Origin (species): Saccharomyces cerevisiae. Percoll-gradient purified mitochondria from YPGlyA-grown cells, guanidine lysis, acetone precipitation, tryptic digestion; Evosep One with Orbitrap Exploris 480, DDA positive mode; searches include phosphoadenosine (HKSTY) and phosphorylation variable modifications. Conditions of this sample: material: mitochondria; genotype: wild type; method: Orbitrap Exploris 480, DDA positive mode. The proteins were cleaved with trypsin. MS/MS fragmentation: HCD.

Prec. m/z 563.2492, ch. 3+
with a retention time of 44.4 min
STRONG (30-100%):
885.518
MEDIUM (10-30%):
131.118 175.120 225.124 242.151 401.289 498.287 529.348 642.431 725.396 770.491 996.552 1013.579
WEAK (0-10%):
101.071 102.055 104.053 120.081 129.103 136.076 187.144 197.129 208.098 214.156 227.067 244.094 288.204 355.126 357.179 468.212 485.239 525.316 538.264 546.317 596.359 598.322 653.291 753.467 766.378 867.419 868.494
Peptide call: IENHGMFMYMSEAK, 60%
Peaks accounted for:
225.12	b2-H2O
136.08	imm. Y
357.18	b3
120.08	imm. F
129.10	y1-H2O
104.05	imm. M
102.06	imm. E
Likely interfering peptide: LQDQLQLIR, charge 2, m/z 563.83; its peaks: y1 175.12, b2 242.15, y2 288.20, y3 401.29, b4 485.24, y4 529.35, b5 598.32, y5 642.43, y6 770.49, y7 885.52, y8 1013.58